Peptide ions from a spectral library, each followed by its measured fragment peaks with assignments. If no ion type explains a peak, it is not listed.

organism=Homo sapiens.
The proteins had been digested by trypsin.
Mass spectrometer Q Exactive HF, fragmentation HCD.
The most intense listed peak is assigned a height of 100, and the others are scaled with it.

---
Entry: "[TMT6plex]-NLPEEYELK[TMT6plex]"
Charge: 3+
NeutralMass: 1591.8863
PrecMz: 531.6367
Mz: [136.076, 376.275, 457.297, 344.213, 230.170, 489.360, 683.393, 812.435, 429.302, 618.402, 784.440, 655.397, 781.465]
int: [100, 81, 77, 62, 55, 52, 32, 31, 26, 20, 16, 15, 7]
annotation: ["imm. Y", "y1", "b2", "b1", "whole tag", "y2", "b4", "b5", "a2", "y3", "a5", "a4", "y4"]
Certainty: confident, 99%

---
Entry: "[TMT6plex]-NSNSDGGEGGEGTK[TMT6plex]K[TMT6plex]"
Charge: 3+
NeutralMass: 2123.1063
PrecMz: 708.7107
Mz: [230.170, 747.346, 689.390, 376.276, 344.213, 446.305, 567.848, 545.288, 990.432, 703.035, 316.218, 891.603, 431.245, 1134.688, 403.250, 632.320, 861.389, 890.956, 804.367, 733.533, 604.326, 1104.474, 962.437, 1233.519, 790.419, 517.293, 539.337, 702.705, 730.318, 632.367, 367.270, 1047.453, 1077.668]
int: [100, 45, 27, 26, 24, 17, 15, 13, 10, 10, 9, 9, 9, 8, 8, 7, 7, 6, 6, 5, 5, 5, 5, 5, 5, 5, 4, 4, 4, 4, 4, 3, 3]
annotation: ["whole tag", "b5", "y10++", "y1", "b1", "y4++", "y7++", "b3", "b8", "prec-NH3+++", "a1", "y4", "b2", "y7", "a2", "b4", "b7", "y14++", "b6", "y2", "a4", "b10", "a8", "b11", "y12++", "a3", "y6++", "prec-H2O+++", "b5-NH3", "y8++", "y2++", "b9", "y6"]
Certainty: confident, 99%

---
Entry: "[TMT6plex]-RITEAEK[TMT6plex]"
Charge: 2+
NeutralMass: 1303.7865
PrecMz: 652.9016
Mz: [230.170, 644.387, 376.276, 386.271, 919.530, 929.524, 576.355, 729.445, 712.419, 806.445, 901.530, 783.456, 912.499, 505.318, 482.329, 583.376, 705.398, 701.451, 643.896, 687.386, 471.360]
int: [100, 87, 35, 28, 26, 23, 23, 19, 19, 17, 16, 11, 11, 11, 11, 9, 9, 8, 7, 5, 4]
annotation: ["whole tag", "prec-NH3++", "y1", "b1", "y6", "b6", "y3", "b4", "b4-NH3", "y5", "a6", "b5-NH3", "b6-NH3", "y2", "b2-NH3", "b3-NH3", "y4", "a4", "prec-H2O++", "y4-H2O", "a2"]
Certainty: confident, 99%

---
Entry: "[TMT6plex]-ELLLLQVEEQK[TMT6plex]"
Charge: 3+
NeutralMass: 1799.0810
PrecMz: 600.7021
Mz: [698.465, 585.381, 376.276, 472.297, 230.170, 504.334, 811.549, 762.419, 633.377, 359.212, 487.308, 861.489, 242.150, 557.386, 939.607, 744.409, 615.367, 444.302, 201.123, 229.118, 670.469, 258.109, 240.098, 331.217, 244.157, 227.175]
int: [100, 98, 57, 49, 44, 27, 27, 21, 21, 20, 15, 10, 9, 9, 9, 7, 7, 6, 6, 6, 5, 5, 5, 4, 4, 4]
annotation: ["b4", "b3", "y1", "b2", "whole tag", "y2", "b5", "y4", "y3", "b1", "y2-NH3", "y5", "LQ internal", "a3", "b6", "y4-H2O", "y3-H2O", "a2", "VE-CO internal", "VE internal", "a4", "EQ internal", "EQ-H2O internal", "a1", "y2-NH3++", "LL internal"]
Certainty: confident, 99%

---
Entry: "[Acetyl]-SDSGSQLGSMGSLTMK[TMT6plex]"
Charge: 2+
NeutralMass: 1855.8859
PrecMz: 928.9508
Mz: [230.170, 376.276, 371.120, 608.364, 314.098, 507.317, 227.066, 865.501, 389.130, 1140.597, 332.109, 721.446, 458.152, 996.542, 808.478, 216.098, 304.114, 476.162, 198.087, 1083.575, 586.210, 245.077, 717.303, 242.150]
int: [100, 88, 74, 53, 41, 37, 35, 31, 24, 20, 19, 19, 18, 17, 14, 13, 12, 12, 11, 9, 8, 7, 7, 7]
annotation: ["whole tag", "y1", "b4-H2O", "y3", "b3-H2O", "y2", "b2-H2O", "y6", "b4", "y9", "b3", "y4", "b5-H2O", "y7", "y5", "SQ internal", "a3", "b5", "SQ-H2O internal", "y8", "b6-H2O", "b2", "b7", "QL internal"]
Certainty: confident, 99%

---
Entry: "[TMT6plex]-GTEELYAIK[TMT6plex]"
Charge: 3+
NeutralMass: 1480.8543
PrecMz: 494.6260
Mz: [646.324, 136.076, 376.275, 489.360, 230.170, 759.408, 560.397, 517.282, 618.330, 731.413, 489.287, 207.113, 723.460, 922.471, 388.239, 287.191, 894.477, 360.243, 235.108, 628.313, 370.229, 359.249, 993.510, 741.398, 499.271]
int: [100, 100, 65, 38, 33, 32, 30, 30, 27, 16, 9, 7, 7, 6, 6, 4, 4, 3, 3, 2, 2, 2, 2, 1, 1]
annotation: ["b4", "imm. Y", "y1", "y2", "whole tag", "b5", "y3", "b3", "a4", "a5", "a3", "YA-CO internal", "y4", "b6", "b2", "b1", "a6", "a2", "YA internal", "b4-H2O", "b2-H2O", "y1-NH3", "b7", "b5-H2O", "b3-H2O"]
Certainty: confident, 99%